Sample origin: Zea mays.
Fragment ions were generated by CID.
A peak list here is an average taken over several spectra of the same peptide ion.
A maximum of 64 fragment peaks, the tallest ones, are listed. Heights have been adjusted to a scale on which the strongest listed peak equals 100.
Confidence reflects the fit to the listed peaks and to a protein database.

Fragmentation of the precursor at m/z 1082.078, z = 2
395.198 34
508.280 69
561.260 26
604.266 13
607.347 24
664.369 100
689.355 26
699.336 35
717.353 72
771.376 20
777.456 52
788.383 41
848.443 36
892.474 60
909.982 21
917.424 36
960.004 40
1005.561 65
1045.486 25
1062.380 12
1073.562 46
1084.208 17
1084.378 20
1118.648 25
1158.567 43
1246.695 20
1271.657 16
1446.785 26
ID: LMTQSGVAEQILDLGVLGYR, high, 99%
Modified residues: none | Elemental formula: C95H159N25O30S | Explained intensity: 86% | Order not fixed by the main ion series: L1-M2, T3-S5, G6-V7, G18-R20
Fragment annotation:
y6+ 664.369
b7+ 717.353
y4+ 508.280
y9+ 1005.561
y8+ 892.474
y7+ 777.456
p-NH3++ 1073.562
b11+ 1158.567
b8+ 788.383
y18++ 960.004
b9+ 917.424
b7-H2O+ 699.336
y3+ 395.198
b5+ 561.260
y13+ 1446.785
a7+ 689.355
y10+ 1118.648
b10+ 1045.486
y5+ 607.347
y11+ 1246.695
b12+ 1271.657